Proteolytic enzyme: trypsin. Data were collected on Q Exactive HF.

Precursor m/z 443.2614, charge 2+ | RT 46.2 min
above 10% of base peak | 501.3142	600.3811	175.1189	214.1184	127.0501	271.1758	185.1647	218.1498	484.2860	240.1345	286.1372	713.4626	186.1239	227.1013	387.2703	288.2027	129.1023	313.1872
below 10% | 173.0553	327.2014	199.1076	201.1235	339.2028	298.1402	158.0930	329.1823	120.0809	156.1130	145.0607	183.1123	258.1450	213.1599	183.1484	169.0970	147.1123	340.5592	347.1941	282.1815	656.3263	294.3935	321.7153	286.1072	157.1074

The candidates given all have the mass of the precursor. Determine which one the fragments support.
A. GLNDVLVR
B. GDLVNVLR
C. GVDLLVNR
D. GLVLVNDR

Choice B, GDLVNVLR. Matched ions (b and y): 2 for A, 8 for B, 2 for C and 1 for D.

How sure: firm
Identified fragments:
  145.0607 a2
  157.1074 y1-H2O
  158.0930 y1-NH3
  173.0553 b2
  175.1189 y1
  185.1647 internal-LV-CO
  186.1239 internal-VN-CO
  213.1599 internal-LV
  214.1184 internal-VN
  258.1450 a3
  271.1758 y2-NH3
  286.1372 b3
  288.2027 y2
  313.1872 internal-VNV
  327.2014 internal-LVN
  387.2703 y3
  484.2860 y4-NH3
  501.3142 y4
  600.3811 y5
  713.4626 y6